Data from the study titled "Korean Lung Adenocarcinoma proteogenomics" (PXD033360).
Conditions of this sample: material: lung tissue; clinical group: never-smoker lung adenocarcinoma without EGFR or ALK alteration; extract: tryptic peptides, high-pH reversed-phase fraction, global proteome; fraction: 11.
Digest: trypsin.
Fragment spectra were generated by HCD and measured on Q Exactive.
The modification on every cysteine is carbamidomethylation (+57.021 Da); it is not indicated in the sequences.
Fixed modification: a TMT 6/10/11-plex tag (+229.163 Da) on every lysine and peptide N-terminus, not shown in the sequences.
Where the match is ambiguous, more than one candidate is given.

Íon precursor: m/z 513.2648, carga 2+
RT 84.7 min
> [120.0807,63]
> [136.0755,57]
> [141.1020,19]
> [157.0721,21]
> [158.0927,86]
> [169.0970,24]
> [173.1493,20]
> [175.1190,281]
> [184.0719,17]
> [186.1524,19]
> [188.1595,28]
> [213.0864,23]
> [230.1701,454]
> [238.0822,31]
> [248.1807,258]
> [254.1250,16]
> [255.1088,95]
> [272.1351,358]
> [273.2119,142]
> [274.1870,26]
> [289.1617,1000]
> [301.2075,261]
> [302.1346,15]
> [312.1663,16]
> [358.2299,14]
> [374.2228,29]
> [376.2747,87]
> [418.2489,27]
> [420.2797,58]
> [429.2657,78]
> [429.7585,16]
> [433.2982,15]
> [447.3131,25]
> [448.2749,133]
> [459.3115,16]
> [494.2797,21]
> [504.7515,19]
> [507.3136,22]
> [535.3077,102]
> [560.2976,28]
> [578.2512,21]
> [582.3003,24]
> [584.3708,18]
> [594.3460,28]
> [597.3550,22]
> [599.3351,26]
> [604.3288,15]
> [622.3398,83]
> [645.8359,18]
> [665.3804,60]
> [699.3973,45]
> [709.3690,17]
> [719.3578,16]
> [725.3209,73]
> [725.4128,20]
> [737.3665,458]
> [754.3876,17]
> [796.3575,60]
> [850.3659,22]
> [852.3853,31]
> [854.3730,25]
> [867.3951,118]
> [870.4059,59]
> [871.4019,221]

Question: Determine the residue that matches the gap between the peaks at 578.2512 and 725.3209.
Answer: Gap of 147.0697 observed, consistent with residue mass 147.0684 for phenylalanine (F).

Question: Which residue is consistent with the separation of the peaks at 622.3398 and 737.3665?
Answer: For a gap of 115.0267, the match is aspartate (D), with residue mass 115.0269.

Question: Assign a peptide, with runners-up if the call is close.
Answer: AFSSDNR
P(correct): 0.98

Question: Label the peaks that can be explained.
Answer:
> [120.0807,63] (imm F)
> [136.0755,57] (n/a)
> [141.1020,19] (n/a)
> [157.0721,21] (n/a)
> [158.0927,86] (y(1)-NH3)
> [169.0970,24] (n/a)
> [173.1493,20] (n/a)
> [175.1190,281] (y(1))
> [184.0719,17] (n/a)
> [186.1524,19] (n/a)
> [188.1595,28] (n/a)
> [213.0864,23] (n/a)
> [230.1701,454] (tag ion)
> [238.0822,31] (n/a)
> [248.1807,258] (n/a)
> [254.1250,16] (n/a)
> [255.1088,95] (n/a)
> [272.1351,358] (y(2)-NH3)
> [273.2119,142] (a(1))
> [274.1870,26] (n/a)
> [289.1617,1000] (y(2))
> [301.2075,261] (b(1))
> [302.1346,15] (n/a)
> [312.1663,16] (n/a)
> [358.2299,14] (n/a)
> [374.2228,29] (n/a)
> [376.2747,87] (n/a)
> [418.2489,27] (n/a)
> [420.2797,58] (a(2))
> [429.2657,78] (n/a)
> [429.7585,16] (n/a)
> [433.2982,15] (n/a)
> [447.3131,25] (n/a)
> [448.2749,133] (b(2))
> [459.3115,16] (n/a)
> [494.2797,21] (n/a)
> [504.7515,19] (p-NH3^2)
> [507.3136,22] (a(3))
> [535.3077,102] (b(3))
> [560.2976,28] (n/a)
> [578.2512,21] (y(5))
> [582.3003,24] (n/a)
> [584.3708,18] (n/a)
> [594.3460,28] (a(4))
> [597.3550,22] (n/a)
> [599.3351,26] (n/a)
> [604.3288,15] (b(4)-H2O)
> [622.3398,83] (b(4))
> [645.8359,18] (n/a)
> [665.3804,60] (n/a)
> [699.3973,45] (n/a)
> [709.3690,17] (a(5))
> [719.3578,16] (b(5)-H2O)
> [725.3209,73] (y(6))
> [725.4128,20] (n/a)
> [737.3665,458] (b(5))
> [754.3876,17] (n/a)
> [796.3575,60] (n/a)
> [850.3659,22] (n/a)
> [852.3853,31] (n/a)
> [854.3730,25] (n/a)
> [867.3951,118] (n/a)
> [870.4059,59] (n/a)
> [871.4019,221] (n/a)

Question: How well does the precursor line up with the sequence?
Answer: Calculation gives m/z 513.2643, hence an error of +1.0 ppm.

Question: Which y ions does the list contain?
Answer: y1, y2, y5 and y6.

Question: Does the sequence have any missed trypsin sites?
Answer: None were missed.

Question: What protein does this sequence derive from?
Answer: Small ribosomal subunit protein RACK1 (RACK1, P63244), residues 112 to 118.